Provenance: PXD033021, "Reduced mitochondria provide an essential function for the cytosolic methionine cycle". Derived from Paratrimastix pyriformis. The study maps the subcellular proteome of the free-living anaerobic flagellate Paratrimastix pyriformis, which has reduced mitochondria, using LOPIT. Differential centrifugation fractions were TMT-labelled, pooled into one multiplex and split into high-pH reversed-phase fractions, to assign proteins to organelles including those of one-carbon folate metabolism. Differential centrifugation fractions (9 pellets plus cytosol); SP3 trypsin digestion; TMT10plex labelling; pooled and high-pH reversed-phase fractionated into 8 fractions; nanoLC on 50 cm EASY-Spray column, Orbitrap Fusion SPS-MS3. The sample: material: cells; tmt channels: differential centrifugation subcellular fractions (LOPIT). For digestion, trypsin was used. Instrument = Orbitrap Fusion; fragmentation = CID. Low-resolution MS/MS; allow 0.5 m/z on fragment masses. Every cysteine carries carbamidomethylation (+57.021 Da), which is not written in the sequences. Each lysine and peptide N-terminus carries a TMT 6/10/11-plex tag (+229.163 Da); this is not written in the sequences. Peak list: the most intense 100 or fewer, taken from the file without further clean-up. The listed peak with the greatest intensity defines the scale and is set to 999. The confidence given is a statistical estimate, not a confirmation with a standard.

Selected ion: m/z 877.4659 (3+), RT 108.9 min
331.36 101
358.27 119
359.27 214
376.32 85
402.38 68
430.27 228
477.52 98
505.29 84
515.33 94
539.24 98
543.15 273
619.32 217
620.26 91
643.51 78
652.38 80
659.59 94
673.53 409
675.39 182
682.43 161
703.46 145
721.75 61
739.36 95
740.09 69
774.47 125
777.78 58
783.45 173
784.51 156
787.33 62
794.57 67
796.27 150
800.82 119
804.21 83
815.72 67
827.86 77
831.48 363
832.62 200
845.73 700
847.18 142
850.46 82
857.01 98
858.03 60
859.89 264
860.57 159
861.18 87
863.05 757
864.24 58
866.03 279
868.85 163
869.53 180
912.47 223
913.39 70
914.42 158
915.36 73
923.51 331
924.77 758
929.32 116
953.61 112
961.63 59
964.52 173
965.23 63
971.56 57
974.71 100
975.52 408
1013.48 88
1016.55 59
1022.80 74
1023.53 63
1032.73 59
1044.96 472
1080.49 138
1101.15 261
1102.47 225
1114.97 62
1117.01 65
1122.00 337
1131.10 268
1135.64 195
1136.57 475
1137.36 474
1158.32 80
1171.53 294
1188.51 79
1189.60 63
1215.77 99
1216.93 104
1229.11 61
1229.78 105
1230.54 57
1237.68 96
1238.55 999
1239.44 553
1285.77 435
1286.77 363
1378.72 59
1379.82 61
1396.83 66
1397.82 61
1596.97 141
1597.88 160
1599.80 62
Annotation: {"682.43": "y6", "783.45": "y7", "912.47": "y8", "1188.51": "y10", "1285.77": "y11", "1599.80": "y14", "800.82": "y14++", "929.32": "y17++", "964.52": "y18++", "1044.96": "y19++", "1101.15": "y20++", "1136.57": "y21++", "359.27": "b1", "430.27": "b2", "543.15": "b3", "703.46": "b4", "774.47": "b5", "1102.47": "b9", "673.53": "b11++", "859.89": "b14++", "924.77": "b15++", "1080.49": "b18++", "914.42": "b7-H2O", "1013.48": "b8-H2O", "331.36": "a1", "402.38": "a2", "515.33": "a3", "675.39": "a4", "913.39": "y8 iso1", "915.36": "b7-H2O iso1", "1286.77": "y11 iso1"}
Call: EAICAASVASRPFEETPLTVPR (99%)
Formula: C112[13C]4H189N30[15N]O36S
Calculated mass: 2629.3737 Da
Error: +0.8 ppm
Protein match: Highly reducing polyketide synthase sdnO (PAPYR_8743, A0ABQ8UFG9)
Position in protein: 3280-3301
Species: Paratrimastix pyriformis
Neutral mass: 2629.376 Da
Peptide ends: one end was not made by the enzyme